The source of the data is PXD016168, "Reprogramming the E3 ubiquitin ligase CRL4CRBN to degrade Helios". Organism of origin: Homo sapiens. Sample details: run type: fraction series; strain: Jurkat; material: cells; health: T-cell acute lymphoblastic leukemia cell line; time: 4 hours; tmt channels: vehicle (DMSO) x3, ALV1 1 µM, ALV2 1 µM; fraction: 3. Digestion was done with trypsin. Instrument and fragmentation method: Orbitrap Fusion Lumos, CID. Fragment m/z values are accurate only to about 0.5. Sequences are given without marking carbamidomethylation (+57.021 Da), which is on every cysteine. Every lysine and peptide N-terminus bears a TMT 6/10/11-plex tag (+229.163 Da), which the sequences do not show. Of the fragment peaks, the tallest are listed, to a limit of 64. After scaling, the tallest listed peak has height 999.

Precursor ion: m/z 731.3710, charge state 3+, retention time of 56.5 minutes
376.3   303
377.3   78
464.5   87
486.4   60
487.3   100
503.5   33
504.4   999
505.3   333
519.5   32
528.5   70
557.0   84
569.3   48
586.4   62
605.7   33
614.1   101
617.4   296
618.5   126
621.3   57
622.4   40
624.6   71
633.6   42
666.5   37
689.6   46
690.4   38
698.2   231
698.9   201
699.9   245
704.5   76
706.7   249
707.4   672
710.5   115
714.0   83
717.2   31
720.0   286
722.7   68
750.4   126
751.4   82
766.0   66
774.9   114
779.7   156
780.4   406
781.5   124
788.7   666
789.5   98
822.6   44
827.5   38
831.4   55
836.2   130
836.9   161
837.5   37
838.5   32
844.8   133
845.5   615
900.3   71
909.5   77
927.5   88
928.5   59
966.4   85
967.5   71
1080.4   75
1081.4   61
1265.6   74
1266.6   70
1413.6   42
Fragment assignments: {"376.3": "y1", "377.3": "y1 13C", "464.5": "y5²⁺", "486.4": "y2-H2O", "487.3": "y2-NH3", "504.4": "y2", "505.3": "y2 13C", "557.0": "y7²⁺", "569.3": "b8²⁺", "614.1": "y8²⁺", "617.4": "y3", "618.5": "y3 13C", "621.3": "b3", "706.7": "b10²⁺", "750.4": "b4", "780.4": "y4", "781.5": "y4 13C", "788.7": "b11²⁺", "836.2": "y12²⁺ or b12-H2O²⁺", "837.5": "b5", "844.8": "b12²⁺", "927.5": "y5", "928.5": "y5 13C", "966.4": "b6", "1080.4": "b7", "1081.4": "b7 13C", "1265.6": "b9", "1266.6": "b9 13C"}
Best candidate: EYVESENGQM(ox)YIQK (99%)
Formula: C90[13C]8H152N20[15N]2O32S
Calculated monoisotopic mass: 2191.0873 Da
Error: +1.8 ppm
Matched intensity: 54%
Cleavages seen: 11 of 13
Species: Homo sapiens
Order taken from the database: E1-V3